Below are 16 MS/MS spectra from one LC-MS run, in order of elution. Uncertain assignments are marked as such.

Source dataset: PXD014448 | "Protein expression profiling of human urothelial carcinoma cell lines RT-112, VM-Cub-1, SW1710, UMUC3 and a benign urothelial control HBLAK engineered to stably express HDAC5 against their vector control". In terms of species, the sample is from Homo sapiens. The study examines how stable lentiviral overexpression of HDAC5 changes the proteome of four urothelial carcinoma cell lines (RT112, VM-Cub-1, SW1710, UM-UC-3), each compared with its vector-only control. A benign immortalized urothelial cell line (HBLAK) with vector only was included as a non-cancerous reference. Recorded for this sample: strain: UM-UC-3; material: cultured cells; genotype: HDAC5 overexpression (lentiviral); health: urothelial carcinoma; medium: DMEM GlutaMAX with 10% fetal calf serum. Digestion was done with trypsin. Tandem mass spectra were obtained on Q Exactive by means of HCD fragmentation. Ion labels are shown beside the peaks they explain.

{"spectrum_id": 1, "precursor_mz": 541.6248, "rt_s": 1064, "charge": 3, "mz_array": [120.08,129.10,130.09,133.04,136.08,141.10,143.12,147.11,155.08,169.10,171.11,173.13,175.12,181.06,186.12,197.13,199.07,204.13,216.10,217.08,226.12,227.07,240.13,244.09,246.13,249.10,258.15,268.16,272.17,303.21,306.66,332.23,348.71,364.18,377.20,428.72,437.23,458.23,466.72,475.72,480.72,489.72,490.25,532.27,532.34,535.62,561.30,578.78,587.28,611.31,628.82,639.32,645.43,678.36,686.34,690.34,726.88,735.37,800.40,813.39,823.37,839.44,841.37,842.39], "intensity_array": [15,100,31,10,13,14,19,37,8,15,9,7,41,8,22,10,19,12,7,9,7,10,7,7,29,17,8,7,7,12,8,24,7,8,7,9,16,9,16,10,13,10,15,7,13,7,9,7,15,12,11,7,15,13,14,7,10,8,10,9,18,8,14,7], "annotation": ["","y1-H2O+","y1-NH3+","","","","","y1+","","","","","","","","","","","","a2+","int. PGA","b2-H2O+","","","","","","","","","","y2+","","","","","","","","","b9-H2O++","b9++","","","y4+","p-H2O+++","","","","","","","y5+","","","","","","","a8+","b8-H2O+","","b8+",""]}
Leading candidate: EDSQRPGAHLTVK(+57.02)K
Probability: 0.40
Neutral mass: 1621.853 Da

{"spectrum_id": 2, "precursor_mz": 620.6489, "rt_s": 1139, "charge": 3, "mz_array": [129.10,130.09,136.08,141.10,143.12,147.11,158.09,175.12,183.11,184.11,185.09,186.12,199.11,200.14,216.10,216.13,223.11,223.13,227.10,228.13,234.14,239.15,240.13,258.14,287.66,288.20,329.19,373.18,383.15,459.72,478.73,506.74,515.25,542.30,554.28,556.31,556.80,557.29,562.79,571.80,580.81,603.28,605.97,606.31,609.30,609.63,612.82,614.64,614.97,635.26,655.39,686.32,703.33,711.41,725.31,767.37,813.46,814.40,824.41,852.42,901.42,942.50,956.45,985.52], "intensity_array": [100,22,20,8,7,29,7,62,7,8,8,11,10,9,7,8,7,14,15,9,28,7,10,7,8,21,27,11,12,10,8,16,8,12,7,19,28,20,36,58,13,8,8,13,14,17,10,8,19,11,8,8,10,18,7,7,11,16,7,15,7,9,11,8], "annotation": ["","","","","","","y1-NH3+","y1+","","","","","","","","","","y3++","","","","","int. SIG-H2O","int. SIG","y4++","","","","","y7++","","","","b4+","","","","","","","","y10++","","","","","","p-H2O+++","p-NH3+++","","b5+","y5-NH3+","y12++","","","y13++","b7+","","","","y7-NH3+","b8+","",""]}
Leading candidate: (+57.02)-RLQSIGTENTEENRR
Probability: 0.35
Neutral mass: 1858.925 Da

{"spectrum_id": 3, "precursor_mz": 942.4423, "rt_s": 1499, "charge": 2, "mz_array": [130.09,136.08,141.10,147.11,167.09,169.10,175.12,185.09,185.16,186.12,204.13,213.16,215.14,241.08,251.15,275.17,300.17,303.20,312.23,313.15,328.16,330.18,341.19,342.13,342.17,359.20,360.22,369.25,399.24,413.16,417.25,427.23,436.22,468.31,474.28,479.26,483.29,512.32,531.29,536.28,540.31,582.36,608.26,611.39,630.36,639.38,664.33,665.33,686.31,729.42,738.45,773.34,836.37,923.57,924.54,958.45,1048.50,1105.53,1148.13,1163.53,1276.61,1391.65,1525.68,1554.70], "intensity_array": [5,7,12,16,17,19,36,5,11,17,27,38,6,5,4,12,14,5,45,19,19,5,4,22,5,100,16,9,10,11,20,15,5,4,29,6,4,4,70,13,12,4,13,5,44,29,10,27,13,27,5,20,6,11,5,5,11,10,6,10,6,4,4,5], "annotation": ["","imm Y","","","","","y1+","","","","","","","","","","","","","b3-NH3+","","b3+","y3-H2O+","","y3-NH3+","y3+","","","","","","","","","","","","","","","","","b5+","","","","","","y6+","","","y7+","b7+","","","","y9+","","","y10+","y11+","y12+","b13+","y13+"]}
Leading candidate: (+57.02)-SGKYDLDFKSPDDPSR
Probability: 0.45
Also possible: SGK(+57.02)YDLDFKSPDDPSR 0.20
Neutral mass: 1882.870 Da

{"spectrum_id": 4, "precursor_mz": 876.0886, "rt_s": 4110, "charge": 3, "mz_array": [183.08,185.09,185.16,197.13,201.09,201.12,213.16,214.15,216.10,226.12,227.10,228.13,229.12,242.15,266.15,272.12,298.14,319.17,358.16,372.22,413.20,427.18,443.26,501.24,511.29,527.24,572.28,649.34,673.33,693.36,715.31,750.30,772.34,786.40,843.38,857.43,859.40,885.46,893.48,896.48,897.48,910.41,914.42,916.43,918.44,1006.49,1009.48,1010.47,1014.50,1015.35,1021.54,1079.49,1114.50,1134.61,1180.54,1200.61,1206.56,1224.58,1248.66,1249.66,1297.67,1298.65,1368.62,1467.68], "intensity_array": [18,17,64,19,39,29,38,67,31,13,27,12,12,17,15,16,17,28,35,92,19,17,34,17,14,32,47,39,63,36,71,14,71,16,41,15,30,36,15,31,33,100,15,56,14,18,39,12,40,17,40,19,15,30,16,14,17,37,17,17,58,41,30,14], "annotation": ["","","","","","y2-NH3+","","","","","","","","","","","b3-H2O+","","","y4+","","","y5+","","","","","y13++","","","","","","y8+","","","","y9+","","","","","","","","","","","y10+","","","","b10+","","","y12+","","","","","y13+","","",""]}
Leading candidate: TDVM(+57.02)APDVEVSQPSVEVDVEAPGAK
Probability: 0.20
Also possible: TDVMAPDVE(+57.02)VSQPSVEVDVEAPGAK 0.10; TDVMAPD(+57.02)VEVSQPSVEVDVEAPGAK 0.05
Neutral mass: 2625.244 Da

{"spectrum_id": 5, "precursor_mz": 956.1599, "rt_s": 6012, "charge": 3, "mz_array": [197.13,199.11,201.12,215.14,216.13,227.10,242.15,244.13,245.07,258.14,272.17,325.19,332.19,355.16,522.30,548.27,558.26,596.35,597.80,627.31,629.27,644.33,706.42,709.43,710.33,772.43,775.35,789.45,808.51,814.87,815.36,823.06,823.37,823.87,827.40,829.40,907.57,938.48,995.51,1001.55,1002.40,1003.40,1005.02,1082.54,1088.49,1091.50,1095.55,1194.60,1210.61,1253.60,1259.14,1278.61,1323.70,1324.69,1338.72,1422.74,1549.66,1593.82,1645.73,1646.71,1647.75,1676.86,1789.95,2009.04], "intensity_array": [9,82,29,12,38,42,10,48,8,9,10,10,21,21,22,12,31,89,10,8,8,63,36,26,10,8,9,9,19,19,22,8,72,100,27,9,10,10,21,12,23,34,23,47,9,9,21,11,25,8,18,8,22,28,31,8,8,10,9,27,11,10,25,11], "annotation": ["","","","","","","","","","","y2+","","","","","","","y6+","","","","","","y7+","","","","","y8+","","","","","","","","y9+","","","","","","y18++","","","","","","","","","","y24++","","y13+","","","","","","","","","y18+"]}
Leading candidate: GYLGPEQLPDC(+57.02)LK(+57.02)GC(+57.02)DVVVIPAGVPR
Probability: 0.30
Also possible: GYLGPEQLPD(+57.02)C(+57.02)LKGC(+57.02)DVVVIPAGVPR 0.05
Neutral mass: 2865.458 Da

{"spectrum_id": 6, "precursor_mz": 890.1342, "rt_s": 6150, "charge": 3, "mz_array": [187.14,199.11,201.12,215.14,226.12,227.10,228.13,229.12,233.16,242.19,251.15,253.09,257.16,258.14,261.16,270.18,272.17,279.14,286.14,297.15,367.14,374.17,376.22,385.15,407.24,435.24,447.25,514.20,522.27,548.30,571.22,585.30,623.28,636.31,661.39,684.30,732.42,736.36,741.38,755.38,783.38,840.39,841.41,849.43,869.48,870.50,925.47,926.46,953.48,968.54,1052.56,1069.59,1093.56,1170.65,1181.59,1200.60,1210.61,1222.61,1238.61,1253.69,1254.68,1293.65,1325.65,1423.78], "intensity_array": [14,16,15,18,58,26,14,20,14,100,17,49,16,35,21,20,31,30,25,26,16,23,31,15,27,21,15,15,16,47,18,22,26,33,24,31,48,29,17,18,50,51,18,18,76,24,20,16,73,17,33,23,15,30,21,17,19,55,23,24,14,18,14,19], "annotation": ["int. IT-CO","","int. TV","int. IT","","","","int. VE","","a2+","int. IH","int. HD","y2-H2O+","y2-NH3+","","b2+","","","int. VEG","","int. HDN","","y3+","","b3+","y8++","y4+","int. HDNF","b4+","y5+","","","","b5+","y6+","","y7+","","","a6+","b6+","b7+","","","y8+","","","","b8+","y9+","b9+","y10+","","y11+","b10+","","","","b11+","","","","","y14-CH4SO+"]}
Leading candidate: (+57.02)-VIHDNFGIVEGLM(+15.99)TTVHAITATQK
Probability: 0.70
Neutral mass: 2667.381 Da

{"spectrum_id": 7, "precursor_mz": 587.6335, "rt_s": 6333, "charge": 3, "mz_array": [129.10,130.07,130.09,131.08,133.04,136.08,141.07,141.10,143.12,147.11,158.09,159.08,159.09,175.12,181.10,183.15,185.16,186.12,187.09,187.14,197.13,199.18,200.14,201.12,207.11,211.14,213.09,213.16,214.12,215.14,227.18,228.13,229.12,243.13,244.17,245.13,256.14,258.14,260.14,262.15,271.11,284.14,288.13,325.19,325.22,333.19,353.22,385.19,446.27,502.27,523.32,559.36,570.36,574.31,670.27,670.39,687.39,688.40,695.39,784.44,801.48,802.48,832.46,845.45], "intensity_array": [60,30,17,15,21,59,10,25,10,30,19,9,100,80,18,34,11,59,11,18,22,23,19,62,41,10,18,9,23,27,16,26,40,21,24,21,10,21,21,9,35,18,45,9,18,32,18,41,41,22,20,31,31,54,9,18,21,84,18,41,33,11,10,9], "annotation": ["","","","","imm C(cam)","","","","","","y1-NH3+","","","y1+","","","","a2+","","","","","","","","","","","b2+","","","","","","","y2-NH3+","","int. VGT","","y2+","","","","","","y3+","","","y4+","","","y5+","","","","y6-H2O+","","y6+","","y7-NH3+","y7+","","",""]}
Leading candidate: (+57.02)-GVGTDEAC(+57.02)LIEILASR
Probability: 0.70
Neutral mass: 1759.879 Da

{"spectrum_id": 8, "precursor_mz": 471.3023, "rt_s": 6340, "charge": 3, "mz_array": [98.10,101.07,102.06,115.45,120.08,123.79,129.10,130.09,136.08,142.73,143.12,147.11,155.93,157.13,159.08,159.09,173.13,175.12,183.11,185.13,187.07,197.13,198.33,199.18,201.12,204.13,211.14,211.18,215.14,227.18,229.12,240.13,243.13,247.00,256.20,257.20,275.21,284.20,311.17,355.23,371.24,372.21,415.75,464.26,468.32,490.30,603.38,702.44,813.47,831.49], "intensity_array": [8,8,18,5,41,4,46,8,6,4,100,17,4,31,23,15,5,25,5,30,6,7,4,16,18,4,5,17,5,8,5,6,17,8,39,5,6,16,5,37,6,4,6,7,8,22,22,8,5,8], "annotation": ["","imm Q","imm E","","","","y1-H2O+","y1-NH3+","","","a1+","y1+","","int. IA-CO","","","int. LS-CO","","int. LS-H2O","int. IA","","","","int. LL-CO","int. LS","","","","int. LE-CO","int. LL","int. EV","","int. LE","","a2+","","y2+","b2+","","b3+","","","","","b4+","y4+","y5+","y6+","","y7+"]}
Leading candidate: (+57.02)-LIALLEVLSQKK
Probability: 0.75
Neutral mass: 1410.885 Da

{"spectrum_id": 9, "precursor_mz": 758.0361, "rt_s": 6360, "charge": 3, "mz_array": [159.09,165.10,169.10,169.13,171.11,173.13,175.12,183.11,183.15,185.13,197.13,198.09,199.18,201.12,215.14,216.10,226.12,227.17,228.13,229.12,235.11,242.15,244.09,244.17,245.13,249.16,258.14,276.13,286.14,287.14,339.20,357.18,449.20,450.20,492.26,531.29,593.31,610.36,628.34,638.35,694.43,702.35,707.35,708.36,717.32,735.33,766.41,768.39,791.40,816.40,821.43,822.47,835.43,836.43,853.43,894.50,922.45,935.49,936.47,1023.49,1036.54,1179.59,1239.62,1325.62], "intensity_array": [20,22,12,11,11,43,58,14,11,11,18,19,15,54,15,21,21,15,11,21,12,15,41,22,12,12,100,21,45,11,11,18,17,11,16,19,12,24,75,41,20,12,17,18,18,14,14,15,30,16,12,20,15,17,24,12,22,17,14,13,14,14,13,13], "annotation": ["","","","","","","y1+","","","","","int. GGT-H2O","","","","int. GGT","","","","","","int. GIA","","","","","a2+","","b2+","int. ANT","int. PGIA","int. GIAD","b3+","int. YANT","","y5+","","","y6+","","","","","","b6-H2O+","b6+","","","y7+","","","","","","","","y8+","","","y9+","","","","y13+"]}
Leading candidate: (+57.02)-DLYANTVLSGGTTMYPGIADR
Probability: 0.70
Neutral mass: 2271.086 Da

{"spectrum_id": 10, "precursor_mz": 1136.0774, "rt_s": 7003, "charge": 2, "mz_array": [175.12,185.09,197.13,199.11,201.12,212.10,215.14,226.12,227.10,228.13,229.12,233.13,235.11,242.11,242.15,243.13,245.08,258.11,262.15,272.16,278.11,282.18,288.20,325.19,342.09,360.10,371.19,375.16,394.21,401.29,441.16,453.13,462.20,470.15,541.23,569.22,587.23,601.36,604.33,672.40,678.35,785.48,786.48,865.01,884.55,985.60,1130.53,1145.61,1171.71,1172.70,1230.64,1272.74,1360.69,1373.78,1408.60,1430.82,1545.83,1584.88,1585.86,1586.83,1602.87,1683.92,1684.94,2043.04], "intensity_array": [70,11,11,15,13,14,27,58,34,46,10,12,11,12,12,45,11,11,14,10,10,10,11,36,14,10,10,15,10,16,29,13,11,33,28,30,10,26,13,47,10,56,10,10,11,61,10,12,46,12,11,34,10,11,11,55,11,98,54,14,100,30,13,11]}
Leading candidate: not identified
Neutral mass: 2270.140 Da

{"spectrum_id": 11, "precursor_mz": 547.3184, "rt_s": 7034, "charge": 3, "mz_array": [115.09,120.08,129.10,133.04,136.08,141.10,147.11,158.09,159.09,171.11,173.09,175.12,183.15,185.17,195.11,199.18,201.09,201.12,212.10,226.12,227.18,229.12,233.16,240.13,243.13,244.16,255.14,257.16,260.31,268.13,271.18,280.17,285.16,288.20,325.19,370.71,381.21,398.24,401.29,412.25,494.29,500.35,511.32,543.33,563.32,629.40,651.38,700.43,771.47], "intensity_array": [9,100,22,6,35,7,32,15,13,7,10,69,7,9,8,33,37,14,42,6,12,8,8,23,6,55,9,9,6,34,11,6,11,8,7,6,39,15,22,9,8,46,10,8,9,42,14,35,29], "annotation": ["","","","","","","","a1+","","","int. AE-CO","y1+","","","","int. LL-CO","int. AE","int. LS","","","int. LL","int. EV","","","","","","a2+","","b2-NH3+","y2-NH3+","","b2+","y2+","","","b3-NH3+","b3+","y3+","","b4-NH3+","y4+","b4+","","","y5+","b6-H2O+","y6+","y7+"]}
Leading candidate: (+57.02)-QVLLSAAEAAEVILR
Probability: 0.50
Neutral mass: 1638.933 Da

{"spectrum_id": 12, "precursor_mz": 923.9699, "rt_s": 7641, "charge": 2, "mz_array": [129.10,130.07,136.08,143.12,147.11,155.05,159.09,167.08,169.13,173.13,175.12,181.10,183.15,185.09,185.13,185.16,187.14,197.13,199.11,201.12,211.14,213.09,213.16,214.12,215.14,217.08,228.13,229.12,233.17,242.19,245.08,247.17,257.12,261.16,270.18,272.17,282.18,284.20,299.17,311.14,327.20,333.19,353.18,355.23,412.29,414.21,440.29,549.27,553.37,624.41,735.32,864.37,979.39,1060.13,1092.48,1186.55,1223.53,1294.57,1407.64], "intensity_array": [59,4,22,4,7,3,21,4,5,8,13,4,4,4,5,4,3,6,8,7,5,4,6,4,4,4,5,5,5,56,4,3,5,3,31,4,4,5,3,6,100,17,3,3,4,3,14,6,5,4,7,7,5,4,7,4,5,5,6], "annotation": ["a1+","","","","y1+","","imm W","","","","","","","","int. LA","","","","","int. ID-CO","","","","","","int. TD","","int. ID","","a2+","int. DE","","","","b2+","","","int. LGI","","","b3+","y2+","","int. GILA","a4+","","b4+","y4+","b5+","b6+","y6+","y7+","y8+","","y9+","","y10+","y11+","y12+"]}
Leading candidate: (+57.02)-VLGILAMIDEGETDWK
Probability: 0.75
Neutral mass: 1845.925 Da

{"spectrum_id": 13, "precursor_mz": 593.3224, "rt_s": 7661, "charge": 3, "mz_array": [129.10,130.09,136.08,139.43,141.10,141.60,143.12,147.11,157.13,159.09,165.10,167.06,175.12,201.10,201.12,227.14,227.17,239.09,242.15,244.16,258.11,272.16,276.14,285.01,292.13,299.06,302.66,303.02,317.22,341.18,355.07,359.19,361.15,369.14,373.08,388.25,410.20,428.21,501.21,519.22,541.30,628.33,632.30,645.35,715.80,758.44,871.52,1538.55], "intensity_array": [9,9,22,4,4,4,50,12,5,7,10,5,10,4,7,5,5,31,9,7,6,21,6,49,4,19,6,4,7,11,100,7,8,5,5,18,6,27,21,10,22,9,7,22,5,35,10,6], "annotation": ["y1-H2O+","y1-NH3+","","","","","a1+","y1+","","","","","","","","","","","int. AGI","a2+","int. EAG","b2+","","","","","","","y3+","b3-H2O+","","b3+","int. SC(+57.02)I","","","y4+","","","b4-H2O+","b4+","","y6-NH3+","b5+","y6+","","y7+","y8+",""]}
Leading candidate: (+57.02)-ITSC(+57.02)IFQLLQEAGIK
Probability: 0.70
Neutral mass: 1776.945 Da

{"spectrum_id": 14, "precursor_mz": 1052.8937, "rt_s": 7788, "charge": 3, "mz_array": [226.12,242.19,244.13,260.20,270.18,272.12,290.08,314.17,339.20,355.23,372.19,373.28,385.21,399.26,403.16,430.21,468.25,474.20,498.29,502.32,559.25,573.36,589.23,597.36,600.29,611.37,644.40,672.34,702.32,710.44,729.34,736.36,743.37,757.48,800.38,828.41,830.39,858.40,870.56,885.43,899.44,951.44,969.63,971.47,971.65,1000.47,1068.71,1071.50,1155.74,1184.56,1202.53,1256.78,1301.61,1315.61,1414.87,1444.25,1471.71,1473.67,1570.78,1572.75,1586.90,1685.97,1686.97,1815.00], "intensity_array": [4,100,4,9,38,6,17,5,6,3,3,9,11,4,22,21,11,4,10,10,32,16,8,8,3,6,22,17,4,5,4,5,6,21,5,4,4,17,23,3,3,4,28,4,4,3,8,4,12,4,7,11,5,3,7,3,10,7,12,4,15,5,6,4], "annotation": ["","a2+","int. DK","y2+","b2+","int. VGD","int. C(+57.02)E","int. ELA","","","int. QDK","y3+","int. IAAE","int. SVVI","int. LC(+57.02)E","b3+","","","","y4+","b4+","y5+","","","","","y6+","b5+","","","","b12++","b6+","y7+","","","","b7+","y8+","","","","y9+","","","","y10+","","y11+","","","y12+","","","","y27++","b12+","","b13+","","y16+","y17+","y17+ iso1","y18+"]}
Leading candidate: (+57.02)-VLC(+57.02)ELADLQDKEVGDGTTSVVIIAAELLK
Probability: 0.70
Neutral mass: 3155.659 Da

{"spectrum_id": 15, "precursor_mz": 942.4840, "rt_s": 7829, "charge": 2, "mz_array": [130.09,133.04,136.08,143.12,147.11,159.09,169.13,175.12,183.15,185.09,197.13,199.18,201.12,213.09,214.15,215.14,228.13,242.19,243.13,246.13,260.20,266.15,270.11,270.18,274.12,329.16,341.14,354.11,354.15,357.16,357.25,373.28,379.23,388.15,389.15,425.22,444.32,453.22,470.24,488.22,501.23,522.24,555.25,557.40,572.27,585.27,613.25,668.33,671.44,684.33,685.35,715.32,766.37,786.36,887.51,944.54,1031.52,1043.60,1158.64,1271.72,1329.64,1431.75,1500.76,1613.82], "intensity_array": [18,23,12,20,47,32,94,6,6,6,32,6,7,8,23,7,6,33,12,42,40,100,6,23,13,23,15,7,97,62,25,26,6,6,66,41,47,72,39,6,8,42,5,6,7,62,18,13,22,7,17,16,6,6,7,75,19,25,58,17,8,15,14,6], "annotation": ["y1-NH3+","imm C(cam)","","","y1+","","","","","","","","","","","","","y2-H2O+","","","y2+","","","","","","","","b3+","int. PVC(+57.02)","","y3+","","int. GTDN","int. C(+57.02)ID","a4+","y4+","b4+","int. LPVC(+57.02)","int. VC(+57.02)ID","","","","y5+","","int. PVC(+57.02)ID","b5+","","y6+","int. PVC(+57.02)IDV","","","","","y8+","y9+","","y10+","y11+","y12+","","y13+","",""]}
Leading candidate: C(+39.99)LPVC(+57.02)IDVGTDNIALLK
Probability: 0.70
Neutral mass: 1882.953 Da

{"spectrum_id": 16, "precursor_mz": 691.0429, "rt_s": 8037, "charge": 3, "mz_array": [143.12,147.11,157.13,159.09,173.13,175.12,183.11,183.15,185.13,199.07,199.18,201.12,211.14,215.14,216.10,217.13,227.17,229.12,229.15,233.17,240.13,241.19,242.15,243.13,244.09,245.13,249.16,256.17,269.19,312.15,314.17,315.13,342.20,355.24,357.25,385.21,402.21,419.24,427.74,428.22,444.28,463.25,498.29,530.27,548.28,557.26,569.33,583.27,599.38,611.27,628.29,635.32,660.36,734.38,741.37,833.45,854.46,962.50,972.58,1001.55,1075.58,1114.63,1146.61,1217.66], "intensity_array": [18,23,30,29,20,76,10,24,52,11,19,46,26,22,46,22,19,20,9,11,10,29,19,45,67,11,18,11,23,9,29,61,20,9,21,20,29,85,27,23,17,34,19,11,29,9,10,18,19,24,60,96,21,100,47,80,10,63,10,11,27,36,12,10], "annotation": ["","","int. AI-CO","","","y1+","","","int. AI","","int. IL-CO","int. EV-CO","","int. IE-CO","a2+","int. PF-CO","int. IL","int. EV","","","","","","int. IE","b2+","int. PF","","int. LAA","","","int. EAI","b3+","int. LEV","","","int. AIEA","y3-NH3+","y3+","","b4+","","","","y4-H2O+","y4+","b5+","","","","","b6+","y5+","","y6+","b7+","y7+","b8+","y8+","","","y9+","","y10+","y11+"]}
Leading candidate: (+57.02)-GEAIEAILAALEVVSEPFR
Probability: 0.70
Neutral mass: 2070.107 Da